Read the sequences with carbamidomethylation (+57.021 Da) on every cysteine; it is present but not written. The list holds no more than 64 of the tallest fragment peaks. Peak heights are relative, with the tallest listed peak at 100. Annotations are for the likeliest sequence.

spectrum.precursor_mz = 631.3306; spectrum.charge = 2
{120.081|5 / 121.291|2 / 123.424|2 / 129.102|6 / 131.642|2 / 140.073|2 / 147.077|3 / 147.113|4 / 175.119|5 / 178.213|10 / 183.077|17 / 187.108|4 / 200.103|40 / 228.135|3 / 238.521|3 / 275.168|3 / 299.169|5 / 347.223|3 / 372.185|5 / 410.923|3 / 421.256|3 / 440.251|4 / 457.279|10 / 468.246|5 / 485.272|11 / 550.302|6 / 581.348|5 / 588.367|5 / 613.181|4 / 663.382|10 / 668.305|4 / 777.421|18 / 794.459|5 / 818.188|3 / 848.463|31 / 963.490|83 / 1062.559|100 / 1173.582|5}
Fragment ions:
175.119 y_1+ +R
421.256 y_3+ +FV
550.302 y_4+ +E
663.382 y_5+ +L
777.421 y_6+ +N
848.463 y_7+ +A
963.490 y_8+ +D
1062.559 y_9+ +V
200.103 b_2+ +AQ
299.169 b_3+ +V
1173.582 y_10-NH3+
183.077 b_2-NH3+
228.135 QV internal
120.081 imm. F
Best match: AQVDANLEFVR, 99%
Mods: none; Formula: C55H88N16O18; Monoisotopic mass: 1260.6463 Da; Precursor mass error: +0.3 ppm; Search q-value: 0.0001; Species: Trichoplusia ni; Measured neutral mass: 1260.647 Da

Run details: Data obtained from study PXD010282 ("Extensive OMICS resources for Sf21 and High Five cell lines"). Species in the dataset: Spodoptera frugiperda and Trichoplusia ni. The sample: strain: High Five; material: cells; extract: tryptic peptides, high pH reversed-phase prefractionated; method: MaxQuant Andromeda peak list, HCD FTMS. The protein sample was treated with trypsin for digestion. Fragment m/z values are singly charged equivalents where a charge could be assigned, and as recorded otherwise.